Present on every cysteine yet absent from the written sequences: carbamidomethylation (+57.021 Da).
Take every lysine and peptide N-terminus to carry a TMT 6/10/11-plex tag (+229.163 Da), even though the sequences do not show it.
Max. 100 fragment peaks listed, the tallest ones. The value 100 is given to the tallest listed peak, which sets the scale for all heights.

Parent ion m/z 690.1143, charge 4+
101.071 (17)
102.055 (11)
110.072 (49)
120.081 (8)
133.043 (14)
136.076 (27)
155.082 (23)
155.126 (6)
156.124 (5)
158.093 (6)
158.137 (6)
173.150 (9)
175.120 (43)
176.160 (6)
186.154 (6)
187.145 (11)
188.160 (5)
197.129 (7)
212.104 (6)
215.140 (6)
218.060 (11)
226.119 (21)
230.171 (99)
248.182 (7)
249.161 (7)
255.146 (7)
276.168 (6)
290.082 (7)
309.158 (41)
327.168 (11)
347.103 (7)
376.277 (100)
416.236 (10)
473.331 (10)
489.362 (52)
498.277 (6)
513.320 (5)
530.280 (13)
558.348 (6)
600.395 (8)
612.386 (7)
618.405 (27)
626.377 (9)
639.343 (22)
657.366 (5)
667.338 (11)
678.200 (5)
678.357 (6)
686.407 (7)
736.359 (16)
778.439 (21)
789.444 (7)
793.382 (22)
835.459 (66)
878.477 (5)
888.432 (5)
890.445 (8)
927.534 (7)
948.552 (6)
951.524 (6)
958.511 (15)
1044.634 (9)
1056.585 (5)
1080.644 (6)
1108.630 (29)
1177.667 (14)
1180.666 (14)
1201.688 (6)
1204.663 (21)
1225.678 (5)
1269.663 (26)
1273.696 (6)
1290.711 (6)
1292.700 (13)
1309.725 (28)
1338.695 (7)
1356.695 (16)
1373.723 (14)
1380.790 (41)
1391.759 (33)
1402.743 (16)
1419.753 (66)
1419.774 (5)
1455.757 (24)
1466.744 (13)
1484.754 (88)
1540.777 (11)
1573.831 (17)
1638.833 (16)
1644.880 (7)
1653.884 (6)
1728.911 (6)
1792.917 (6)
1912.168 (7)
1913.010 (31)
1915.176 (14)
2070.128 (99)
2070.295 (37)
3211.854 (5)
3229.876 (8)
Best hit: M(+15.99)KCTLCSQPGATIGCEIK, 99%
Modified residues: oxidation on M1; Elemental formula: C107[13C]12H204N27[15N]3O35S4; Monoisotopic mass: 2756.4302 Da; Backbone bonds with an ion: 9 of 17; Neutral mass: 2756.428 Da; Residues whose order the peaks leave open: M1-T4, C6-S7, Q8-T12
Explained peaks:
Imm-Q	101.07
Imm-E	102.06
Imm-C(cam)	133.04
int(PGA)	226.12
whole tag	230.17
int(PGAT)	327.17
int(GCE)	347.10
y1	376.28
y2	489.36
b4^2	498.28
y3-H2O	600.40
y3	618.41
b7^2	678.36
y4	778.44
y5	835.46
y6	948.55
b5-CH4SO	1044.63
b5	1108.63
b6-CH4SO	1204.66
b8-CH4SO	1419.75
b10-CH4SO	1573.83

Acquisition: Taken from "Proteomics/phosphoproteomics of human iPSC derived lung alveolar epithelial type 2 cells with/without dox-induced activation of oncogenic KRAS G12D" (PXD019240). Organism of origin: Homo sapiens. The sample: strain: iPSC line with NKX2-1 GFP and SFTPC tdTomato reporters; material: iPSC-derived alveolar epithelial type 2 cells; genotype: doxycycline-inducible KRAS G12D in AAVS1; extract: whole proteome; tmt mix: doxycycline vs vehicle. For digestion, trypsin was used. MS/MS acquired on Q Exactive HF-X. The peak lists were processed by MaxQuant, which moves fragments of known charge to their 1+ m/z.